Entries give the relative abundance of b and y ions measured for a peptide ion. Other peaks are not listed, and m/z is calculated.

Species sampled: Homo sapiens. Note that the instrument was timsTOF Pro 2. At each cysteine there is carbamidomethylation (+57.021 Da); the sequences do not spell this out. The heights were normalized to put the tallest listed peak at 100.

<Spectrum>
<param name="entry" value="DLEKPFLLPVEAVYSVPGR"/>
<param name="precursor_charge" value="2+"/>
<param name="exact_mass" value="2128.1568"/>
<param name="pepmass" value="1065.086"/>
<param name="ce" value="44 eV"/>
<mz>229.118 329.193 358.161 486.256 678.357 843.461 956.545 1076.573 1173.626 1286.710 1399.794 1643.916</mz>
<intensity>100.0 57.9 38.2 9.8 25.5 40.2 10.8 33.3 37.3 11.8 11.8 23.5</intensity>
<annotation>"b(2)" "y(3)" "b(3)" "b(4)" "y(6)" "b(7)" "b(8)" "y(10)" "y(11)" "y(12)" "y(13)" "y(15)"</annotation>
</Spectrum>

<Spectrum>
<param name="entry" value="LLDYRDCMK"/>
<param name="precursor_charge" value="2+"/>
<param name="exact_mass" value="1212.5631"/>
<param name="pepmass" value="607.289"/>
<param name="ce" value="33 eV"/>
<mz>438.184 661.367 709.312 872.375 936.424 987.402 1067.465</mz>
<intensity>100.0 85.7 15.9 31.7 47.6 95.2 34.9</intensity>
<annotation>"y(3)" "b(5)" "y(5)" "y(6)" "b(7)" "y(7)" "b(8)"</annotation>
</Spectrum>

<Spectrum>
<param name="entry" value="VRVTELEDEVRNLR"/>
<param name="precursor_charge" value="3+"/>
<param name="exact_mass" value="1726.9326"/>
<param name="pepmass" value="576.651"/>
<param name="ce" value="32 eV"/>
<mz>288.203 329.211 355.245 393.733 414.235 451.246 456.293 558.347 572.309 585.336 636.831 687.355 698.420 720.876 736.889 777.418 827.462 901.485 942.489 1071.532 1143.612</mz>
<intensity>31.8 100.0 20.9 72.7 51.8 50.0 9.1 9.1 40.0 94.5 10.0 80.9 20.9 42.7 64.6 10.9 42.7 11.8 10.0 48.2 23.6</intensity>
<annotation>"y(2)" "y(5)²⁺" "b(3)" "y(6)²⁺" "b(7)²⁺" "y(7)²⁺" "b(4)" "y(4)" "y(9)²⁺" "b(5)" "y(10)²⁺" "y(11)²⁺" "b(6)" "b(12)²⁺" "y(12)²⁺" "b(13)²⁺" "b(7)" "y(7)" "b(8)" "b(9)" "y(9)"</annotation>
</Spectrum>